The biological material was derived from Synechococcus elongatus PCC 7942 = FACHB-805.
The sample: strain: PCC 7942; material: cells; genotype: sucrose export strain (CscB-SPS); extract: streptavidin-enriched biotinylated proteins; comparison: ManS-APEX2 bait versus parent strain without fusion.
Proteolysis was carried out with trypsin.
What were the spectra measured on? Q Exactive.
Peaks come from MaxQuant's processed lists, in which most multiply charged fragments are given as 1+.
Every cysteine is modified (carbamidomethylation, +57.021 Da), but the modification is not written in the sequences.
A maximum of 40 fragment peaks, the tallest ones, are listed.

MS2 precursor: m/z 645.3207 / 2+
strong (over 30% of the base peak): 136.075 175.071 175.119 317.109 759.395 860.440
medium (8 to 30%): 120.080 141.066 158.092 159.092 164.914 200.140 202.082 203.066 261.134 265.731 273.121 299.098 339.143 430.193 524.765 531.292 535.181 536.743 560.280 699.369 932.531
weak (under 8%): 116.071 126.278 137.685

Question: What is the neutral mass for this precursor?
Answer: Neutral mass = 2 × (m/z − 1.00728) = 1288.627 Da.

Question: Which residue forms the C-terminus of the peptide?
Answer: Arginine, R.

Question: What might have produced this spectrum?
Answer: DSNLTIDQIDR
ID confidence: 0.99

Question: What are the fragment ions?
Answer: 175.119: y1 | 531.292: y4 | 759.395: y6 | 860.440: y7 | 203.066: b2 | 317.109: b3 | 430.193: b4 | 158.092: y1-17 | 273.121: y2-17 | 299.098: b3-18 | 175.071: a2 | 202.082: int SN

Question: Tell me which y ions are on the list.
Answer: y1, y4, y6 and y7.

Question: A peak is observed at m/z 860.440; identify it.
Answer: m/z 860.440 is identified as y7, representing the last 7 residues (TIDQIDR), charge 1+.